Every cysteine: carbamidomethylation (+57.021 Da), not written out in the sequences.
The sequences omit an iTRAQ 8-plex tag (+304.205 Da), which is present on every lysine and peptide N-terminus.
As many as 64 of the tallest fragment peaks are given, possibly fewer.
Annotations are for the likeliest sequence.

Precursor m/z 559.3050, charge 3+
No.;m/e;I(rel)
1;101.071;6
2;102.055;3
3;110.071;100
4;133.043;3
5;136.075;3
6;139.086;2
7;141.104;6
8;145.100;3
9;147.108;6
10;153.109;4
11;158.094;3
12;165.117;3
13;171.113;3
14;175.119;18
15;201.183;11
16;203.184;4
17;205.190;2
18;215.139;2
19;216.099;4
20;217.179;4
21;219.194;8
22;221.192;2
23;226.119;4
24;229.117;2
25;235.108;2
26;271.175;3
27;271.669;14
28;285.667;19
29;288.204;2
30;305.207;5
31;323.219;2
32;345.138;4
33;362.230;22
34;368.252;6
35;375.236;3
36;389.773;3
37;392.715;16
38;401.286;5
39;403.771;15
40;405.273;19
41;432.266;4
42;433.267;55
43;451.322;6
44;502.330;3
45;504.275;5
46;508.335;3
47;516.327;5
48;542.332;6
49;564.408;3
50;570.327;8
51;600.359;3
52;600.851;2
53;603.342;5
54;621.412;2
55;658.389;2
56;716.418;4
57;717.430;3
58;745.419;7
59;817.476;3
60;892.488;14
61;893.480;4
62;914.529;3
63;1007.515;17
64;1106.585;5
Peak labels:
m/z 101.071: Q immonium
m/z 102.055: E immonium
m/z 110.071: H immonium
m/z 158.094: y1-17
m/z 175.119: y1
m/z 216.099: internal SQ
m/z 235.108: internal FS
m/z 271.175: y2-17
m/z 285.667: b3^2
m/z 288.204: y2
m/z 345.138: internal SQE
m/z 362.230: b1
m/z 392.715: b5^2
m/z 401.286: y3
m/z 405.273: a2
m/z 433.267: b2
m/z 542.332: a3
m/z 570.327: b3
m/z 658.389: y5
m/z 745.419: y6
m/z 892.488: y7
m/z 1007.515: y8
m/z 1106.585: y9
Proposed sequence: GAHVDFSQELIR - 0.99
Mods: only the fixed ones; Molecular formula: C67[13C]7H118N21[15N]O22; Calculated mass: 1674.8996 Da; Mass error: -3.8 ppm; Bonds covered: 10 of 11; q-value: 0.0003; Taxon: Capra hircus; Residues the ladder does not order: Q8-E9
Probably mixed in: KAPQVSTPTLVEISR [z=4] - y3 375.236, y4 504.275, y5 603.342, y7 817.476, y8 914.529

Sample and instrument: The material is from Capra hircus. Ovarian proteins extracted, trypsin digested, iTRAQ labelled and pooled; Easy-nLC 1200 C18 nano-LC (60 min gradient) coupled to Orbitrap Exploris 480, nano-ESI positive, data-dependent acquisition with HCD. The proteins were cleaved with trypsin.